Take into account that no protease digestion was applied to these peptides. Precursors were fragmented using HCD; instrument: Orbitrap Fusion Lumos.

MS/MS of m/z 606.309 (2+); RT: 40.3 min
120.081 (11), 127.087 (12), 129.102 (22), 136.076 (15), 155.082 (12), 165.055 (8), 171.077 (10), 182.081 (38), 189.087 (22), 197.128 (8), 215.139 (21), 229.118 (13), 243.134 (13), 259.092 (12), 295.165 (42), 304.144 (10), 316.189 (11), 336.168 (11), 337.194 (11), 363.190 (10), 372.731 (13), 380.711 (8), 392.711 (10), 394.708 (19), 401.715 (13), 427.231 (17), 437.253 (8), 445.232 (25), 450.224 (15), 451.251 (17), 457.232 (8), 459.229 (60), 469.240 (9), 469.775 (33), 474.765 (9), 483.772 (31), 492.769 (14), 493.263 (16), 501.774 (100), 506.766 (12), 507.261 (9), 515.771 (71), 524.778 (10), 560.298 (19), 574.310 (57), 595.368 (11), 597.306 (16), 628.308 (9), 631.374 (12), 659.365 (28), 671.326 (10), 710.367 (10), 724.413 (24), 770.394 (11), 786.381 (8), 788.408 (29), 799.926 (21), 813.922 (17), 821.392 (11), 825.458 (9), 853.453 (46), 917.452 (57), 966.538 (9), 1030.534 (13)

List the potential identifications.
RM(+15.99)KQVEELY, probability 99%

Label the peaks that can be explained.
136.076 = immonium Y | 182.081 = y1 | 295.165 = y2 | 304.144 = b2 | 394.708 = b6++ | 450.224 = b7-H2O++ | 459.229 = b7++ | 506.766 = b8-H2O++ | 507.261 = b8-NH3++ | 515.771 = b8++ | 560.298 = b4 | 574.310 = p-CH4SO++ | 595.368 = b5-CH4SO | 597.306 = p-H2O++ | 631.374 = a5 | 659.365 = b5 | 724.413 = b6-CH4SO | 770.394 = b6-H2O | 788.408 = b6 | 853.453 = b7-CH4SO | 917.452 = b7 | 966.538 = b8-CH4SO | 1030.534 = b8

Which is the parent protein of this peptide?
Spectrin alpha chain, non-erythrocytic 1 (SPTAN1, Q13813), residues 1065 to 1073.